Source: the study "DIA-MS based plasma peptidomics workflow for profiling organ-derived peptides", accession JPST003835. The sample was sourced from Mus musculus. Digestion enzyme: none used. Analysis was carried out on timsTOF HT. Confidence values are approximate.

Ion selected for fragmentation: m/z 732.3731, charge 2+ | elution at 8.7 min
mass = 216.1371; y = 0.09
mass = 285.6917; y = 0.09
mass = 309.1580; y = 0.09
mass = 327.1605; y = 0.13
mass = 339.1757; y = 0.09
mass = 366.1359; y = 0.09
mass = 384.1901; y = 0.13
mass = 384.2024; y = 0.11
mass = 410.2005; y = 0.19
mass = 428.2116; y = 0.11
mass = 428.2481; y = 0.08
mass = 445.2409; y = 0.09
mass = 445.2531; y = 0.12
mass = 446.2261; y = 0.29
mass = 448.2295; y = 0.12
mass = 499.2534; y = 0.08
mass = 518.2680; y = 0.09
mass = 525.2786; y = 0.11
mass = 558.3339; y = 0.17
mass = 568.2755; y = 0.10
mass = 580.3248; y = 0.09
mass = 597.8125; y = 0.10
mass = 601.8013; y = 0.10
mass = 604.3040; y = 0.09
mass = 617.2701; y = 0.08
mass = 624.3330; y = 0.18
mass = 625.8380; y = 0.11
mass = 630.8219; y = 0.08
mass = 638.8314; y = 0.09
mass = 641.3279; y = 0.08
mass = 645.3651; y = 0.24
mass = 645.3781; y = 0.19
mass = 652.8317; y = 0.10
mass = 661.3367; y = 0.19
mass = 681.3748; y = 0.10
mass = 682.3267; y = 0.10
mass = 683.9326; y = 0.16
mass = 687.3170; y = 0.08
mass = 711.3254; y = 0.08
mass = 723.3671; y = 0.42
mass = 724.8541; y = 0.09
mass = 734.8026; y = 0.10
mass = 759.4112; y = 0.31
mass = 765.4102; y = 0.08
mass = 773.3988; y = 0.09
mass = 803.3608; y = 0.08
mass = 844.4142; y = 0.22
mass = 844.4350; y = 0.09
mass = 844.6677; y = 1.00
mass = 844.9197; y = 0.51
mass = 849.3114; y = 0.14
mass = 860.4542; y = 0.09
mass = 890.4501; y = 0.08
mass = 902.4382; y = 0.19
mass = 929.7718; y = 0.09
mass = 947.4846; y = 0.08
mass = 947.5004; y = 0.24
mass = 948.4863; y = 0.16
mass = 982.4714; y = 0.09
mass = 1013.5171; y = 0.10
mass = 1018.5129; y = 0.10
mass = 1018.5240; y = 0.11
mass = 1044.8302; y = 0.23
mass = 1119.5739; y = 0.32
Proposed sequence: (ac)-SSKTASTNSIAQAR [firm]
Error: -4.1 ppm | Explained intensity: 31% | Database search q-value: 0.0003 | Protein match: Guanine nucleotide-binding protein G(I)/G(S)/G(O) subunit gamma-12 (Gng12, Q9DAS9) | Residues: 2-15 | Protein's organism: Mus musculus | Precursor neutral mass: 1462.732 Da | Residues the ladder does not order: S1-S2, A11-R14
Assigned peaks:
723.3671,parent-H2O++
1119.5739,y11
759.4112,y7
446.2261,b4
645.3651,y6
410.2005,b8++
624.3330,y12++
558.3339,y5
327.1605,b3-H2O
445.2531,y4
428.2116,b4-H2O
1018.5240,y10
604.3040,b6
860.4542,y8
499.2534,b5-H2O
947.4846,y9